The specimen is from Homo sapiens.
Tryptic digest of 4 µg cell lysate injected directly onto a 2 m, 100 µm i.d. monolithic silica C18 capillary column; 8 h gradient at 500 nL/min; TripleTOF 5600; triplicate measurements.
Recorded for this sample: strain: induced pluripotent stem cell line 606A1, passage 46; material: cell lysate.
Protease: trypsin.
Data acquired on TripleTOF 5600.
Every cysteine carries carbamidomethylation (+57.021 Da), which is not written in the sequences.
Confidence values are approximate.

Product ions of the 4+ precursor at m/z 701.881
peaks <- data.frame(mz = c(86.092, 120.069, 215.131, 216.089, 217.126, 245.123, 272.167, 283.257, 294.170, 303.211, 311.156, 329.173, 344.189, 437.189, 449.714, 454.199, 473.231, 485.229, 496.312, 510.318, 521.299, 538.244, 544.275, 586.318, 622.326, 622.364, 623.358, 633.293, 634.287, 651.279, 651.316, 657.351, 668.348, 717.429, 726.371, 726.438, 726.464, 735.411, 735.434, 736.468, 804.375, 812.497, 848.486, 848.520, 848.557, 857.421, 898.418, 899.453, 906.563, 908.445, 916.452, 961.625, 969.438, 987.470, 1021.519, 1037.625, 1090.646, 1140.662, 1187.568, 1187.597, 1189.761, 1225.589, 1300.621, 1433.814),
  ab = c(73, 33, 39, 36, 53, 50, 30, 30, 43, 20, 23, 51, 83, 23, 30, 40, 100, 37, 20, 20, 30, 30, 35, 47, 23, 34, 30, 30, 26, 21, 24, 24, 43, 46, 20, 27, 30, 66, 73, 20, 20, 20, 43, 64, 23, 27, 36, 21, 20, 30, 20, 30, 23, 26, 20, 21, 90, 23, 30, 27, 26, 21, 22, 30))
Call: GPNNATLFTAAEIAPFVEILLTNLFK [probable, 90%]
Mods: none
Molecular formula: C132H206N30O37
Measured neutral mass: 2803.495 Da
Residues the ladder does not order: G1-A5, T6-L7, F8-T9, A11-E12, I13-A14, P15-V17, N23-K26
Annotation:
- b_5, 454.199
- y_4, 521.299
- int PFVEI, 586.318
- y_5, 622.364
- b_7-NH3, 651.316
- b_7, 668.348
- y_12++, 717.429
- y_6, 735.434
- y_7, 848.520
- b_9, 916.452
- y_8, 961.625
- b_10, 987.470
- y_9, 1090.646
- b_12, 1187.568
- y_12, 1433.814